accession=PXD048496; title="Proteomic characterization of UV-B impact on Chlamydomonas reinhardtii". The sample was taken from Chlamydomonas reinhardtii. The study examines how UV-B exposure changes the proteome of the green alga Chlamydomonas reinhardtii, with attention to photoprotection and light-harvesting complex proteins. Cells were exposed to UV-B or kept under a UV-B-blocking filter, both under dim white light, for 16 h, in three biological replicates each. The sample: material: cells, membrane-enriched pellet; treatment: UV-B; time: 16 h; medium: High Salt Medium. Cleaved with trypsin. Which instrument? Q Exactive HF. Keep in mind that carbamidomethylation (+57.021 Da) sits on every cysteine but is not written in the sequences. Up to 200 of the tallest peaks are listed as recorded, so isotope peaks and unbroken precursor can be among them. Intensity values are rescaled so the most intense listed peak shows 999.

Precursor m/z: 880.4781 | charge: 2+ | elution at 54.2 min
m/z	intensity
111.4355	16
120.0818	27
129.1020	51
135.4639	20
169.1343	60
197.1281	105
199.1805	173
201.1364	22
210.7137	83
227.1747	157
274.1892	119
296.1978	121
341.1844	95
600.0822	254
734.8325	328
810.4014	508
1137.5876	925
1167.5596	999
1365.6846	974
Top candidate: IIAPVVDEIAGEYKDK
Confidence: good
Share of listed intensity explained: 62%
Organism: Chlamydomonas reinhardtii
Measured neutral mass: 1758.942 Da
Annotation: y1-H2O (129.1020), int(PV-CO) (169.1343), int(PV) (197.1281), a2 (199.1805), b2 (227.1747), int(PVV) (296.1978), y7 (810.4014), y10 (1167.5596), y12 (1365.6846)